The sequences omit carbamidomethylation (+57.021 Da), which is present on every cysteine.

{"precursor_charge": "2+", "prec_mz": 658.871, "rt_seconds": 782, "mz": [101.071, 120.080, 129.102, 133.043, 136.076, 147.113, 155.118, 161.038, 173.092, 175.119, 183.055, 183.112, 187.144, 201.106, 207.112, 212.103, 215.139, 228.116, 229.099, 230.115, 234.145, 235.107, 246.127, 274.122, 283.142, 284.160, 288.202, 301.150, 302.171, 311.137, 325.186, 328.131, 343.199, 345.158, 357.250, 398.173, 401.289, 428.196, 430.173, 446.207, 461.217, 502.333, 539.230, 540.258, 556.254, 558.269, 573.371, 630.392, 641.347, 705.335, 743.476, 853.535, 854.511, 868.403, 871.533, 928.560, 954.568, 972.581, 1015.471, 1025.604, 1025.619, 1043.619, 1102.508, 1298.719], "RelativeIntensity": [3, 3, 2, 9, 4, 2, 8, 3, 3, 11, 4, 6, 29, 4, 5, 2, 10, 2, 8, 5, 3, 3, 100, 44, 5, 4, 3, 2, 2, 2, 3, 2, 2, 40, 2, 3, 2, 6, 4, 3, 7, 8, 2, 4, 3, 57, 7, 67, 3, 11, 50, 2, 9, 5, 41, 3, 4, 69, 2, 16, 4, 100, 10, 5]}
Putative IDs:
- CLATQLGATLLR 0.99
Molecular formula: C56H101N17O17S; Explained intensity: 73%; Cleavages seen: 10 of 11; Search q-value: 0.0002
Annotated peaks: Imm-Q (101.071); a1 (133.043); int AT (173.092); y1 (175.119); int TQ-H2O (212.103); int TQ (230.115); a2 (246.127); b2 (274.122); int ATQ-H2O (283.142); y2 (288.202); int ATQ (301.150); int TQL-H2O (325.186); int TQL (343.199); b3 (345.158); y3 (401.289); b4-H2O (428.196); b4 (446.207); y4 (502.333); b5-H2O (556.254); y5 (573.371); y6 (630.392); y7 (743.476); y8-NH3 (854.511); y8 (871.533); y9-H2O (954.568); y9 (972.581); y10-H2O (1025.604); y10 (1043.619)
Another precursor seems to contribute: TLSFYFPPCGK, 2+, precursor 658.82. Ions: y1 (147.113); b2 (215.139); b3 (302.171); y4 (461.217); y5 (558.269); y6 (705.335); y7 (868.403); y8 (1015.471); y9 (1102.508)

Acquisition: The proteins had been digested by trypsin. Measured on Orbitrap Fusion Lumos.